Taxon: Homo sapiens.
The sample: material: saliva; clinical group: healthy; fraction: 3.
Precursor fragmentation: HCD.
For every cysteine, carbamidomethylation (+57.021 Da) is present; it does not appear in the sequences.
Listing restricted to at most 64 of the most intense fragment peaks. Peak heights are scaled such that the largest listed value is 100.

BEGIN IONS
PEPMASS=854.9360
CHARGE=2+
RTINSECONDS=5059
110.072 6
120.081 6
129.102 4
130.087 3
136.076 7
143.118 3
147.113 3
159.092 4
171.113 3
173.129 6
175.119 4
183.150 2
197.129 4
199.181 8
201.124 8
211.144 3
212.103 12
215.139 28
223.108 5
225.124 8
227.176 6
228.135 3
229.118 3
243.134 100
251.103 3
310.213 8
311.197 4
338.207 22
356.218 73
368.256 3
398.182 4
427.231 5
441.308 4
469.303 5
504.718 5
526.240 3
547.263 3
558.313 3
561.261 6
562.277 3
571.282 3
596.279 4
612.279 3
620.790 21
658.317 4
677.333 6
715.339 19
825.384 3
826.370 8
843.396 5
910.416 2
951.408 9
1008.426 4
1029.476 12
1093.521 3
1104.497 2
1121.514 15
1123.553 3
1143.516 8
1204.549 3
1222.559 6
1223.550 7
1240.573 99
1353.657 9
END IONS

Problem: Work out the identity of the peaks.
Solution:
427.231	y4
571.282	y6
658.317	y7
715.339	y8
843.396	y9
1029.476	y10
1143.516	y11
1240.573	y12
620.790	y12++
1353.657	y13
677.333	y13++
243.134	b2
356.218	b3
469.303	b4
825.384	y9-H2O
826.370	y9-NH3
1222.559	y12-H2O
1223.550	y12-NH3
612.279	y12-NH3++
225.124	b2-H2O
338.207	b3-H2O
215.139	a2
441.308	a4
143.118	int(GL-CO)
171.113	int(GL)
183.150	int(LP-CO)
199.181	int(LL-CO)
211.144	int(LP)
212.103	int(PN)
227.176	int(LL)
398.182	int(PNW)
526.240	int(PNWQ)
110.072	immonium H
159.092	immonium W

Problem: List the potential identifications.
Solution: ELLLPNWQGSGSHGLT
Confidence: 0.99
Next best: none in contention

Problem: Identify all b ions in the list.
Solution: b2, b3 and b4.

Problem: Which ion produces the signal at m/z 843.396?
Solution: m/z 843.396 is y9: the last 9 residues (QGSGSHGLT), charge 1+.